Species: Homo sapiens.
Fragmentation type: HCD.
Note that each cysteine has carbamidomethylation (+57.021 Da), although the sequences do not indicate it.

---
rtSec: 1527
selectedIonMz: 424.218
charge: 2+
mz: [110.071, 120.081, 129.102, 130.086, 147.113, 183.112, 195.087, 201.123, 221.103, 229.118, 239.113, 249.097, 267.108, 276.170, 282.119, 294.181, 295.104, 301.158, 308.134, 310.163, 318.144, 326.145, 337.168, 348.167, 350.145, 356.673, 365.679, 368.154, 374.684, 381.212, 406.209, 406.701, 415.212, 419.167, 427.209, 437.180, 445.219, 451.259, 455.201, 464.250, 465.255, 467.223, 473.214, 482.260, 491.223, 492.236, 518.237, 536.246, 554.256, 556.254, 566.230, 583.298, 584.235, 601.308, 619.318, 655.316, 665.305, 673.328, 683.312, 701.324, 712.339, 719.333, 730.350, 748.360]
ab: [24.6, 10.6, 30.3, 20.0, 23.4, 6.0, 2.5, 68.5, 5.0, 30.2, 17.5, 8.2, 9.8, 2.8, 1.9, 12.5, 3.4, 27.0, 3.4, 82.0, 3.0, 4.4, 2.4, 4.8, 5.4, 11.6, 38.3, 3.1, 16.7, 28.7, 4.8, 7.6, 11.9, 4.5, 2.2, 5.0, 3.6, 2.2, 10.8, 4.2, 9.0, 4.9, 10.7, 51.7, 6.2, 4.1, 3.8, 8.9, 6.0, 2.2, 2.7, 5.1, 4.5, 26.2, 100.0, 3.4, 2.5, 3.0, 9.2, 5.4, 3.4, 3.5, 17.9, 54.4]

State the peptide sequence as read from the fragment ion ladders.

Precursor (2+) at m/z 424.218: neutral mass 846.421 Da.

Reading the y ions from the C-terminus, with water plus a proton (19.018) as the start:
y1 147.113: +128.095 = K
y2 294.181: +147.068 = F
y3 381.212: +87.031 = S
y4 482.260: +101.048 = T
y5 619.318: +137.058 = H
y6 748.360: +129.042 = E
Difference between MH+ and the last y ion: 99.07 = V

Reading from the N-terminal end, the b series starts at a proton (1.007):
b2 229.118: +228.111 = maybe D + L/I, or E + V, or M + P; order not shown
b4 467.223: +238.105 = maybe H + T; order not shown
b5 554.256: +87.033 = S
b6 701.324: +147.068 = F
Taking water and the last b ion from MH+ leaves 128.09 = K

We match the spectrum to VEHTSFK, calculated mass 846.424 Da.

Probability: 99%
Peaks accounted for: 147.113: y1 +K, 294.181: y2 +F, 381.212: y3 +S, 482.260: y4 +T, 619.318: y5 +H, 310.163: y5 2+, 748.360: y6 +E, 374.684: y6 2+, 229.118: b2 +VE, 467.223: b4 +HT, 554.256: b5 +S, 701.324: b6 +F, 129.102: y1-H2O, 130.086: y1-NH3, 276.170: y2-H2O, 464.250: y4-H2O, 601.308: y5-H2O, 301.158: y5-H2O 2+, 730.350: y6-H2O, 365.679: y6-H2O 2+, 348.167: b3-H2O, 536.246: b5-H2O, 683.312: b6-H2O, 201.123: a2, 673.328: a6, 415.212: precursor-H2O 2+, 221.103: internal HT-H2O, 239.113: internal HT, 249.097: internal EH-H2O, 267.108: internal EH, 308.134: internal HTS-H2O, 326.145: internal HTS, 350.145: internal EHT-H2O, 368.154: internal EHT, 473.214: internal HTSF, 110.071: imm H, 120.081: imm F